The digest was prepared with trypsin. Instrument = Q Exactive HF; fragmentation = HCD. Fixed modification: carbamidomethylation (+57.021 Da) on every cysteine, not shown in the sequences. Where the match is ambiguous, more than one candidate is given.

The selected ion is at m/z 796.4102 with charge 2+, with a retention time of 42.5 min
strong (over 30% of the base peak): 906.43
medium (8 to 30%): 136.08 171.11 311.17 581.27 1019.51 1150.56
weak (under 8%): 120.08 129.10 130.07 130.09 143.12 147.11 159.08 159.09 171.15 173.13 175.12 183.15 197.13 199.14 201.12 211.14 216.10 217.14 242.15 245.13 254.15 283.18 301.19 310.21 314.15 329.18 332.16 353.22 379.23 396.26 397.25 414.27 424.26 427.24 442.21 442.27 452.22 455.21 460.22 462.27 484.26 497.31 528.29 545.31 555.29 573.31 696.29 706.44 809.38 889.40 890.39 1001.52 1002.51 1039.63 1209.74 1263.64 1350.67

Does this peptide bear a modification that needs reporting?
No modifications to list.

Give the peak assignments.
906.43 y7; 1150.56 y9; 1019.51 y8; 581.27 y4; 136.08 immonium Y; 311.17 b4-H2O; 171.11 b2; 329.18 b4; 1263.64 y10; 555.29 b6-H2O; 175.12 y1; 573.31 b6; 889.40 y7-NH3; 414.27 a5; 242.15 b3; 201.12 SL internal; 442.27 b5; 245.13 LM internal; 1350.67 y11; 545.31 a6; 424.26 b5-H2O; 332.16 SLM internal; 452.22 y3; 216.10 GAS internal; 696.29 y5; 173.13 SL-CO internal; 301.19 a4; 217.14 LM-CO internal; 183.15 IP-CO internal; 143.12 a2; 314.15 SLM-H2O internal; 809.38 y6; 159.08 AS internal; 455.21 PIDE internal; 211.14 IP internal

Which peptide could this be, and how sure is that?
1. LGASLMIPIDEYNR (high, 99%)

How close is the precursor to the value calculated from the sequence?
We calculate m/z 796.4111, so the error is -1.1 ppm.

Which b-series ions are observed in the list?
b2, b3, b4, b5 and b6.

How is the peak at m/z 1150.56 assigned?
You are looking at y9 at m/z 1150.56, which corresponds to the last 9 residues (MIPIDEYNR), charge 1+.

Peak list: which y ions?
y1, y3, y4, y5, y6, y7, y8, y9, y10 and y11.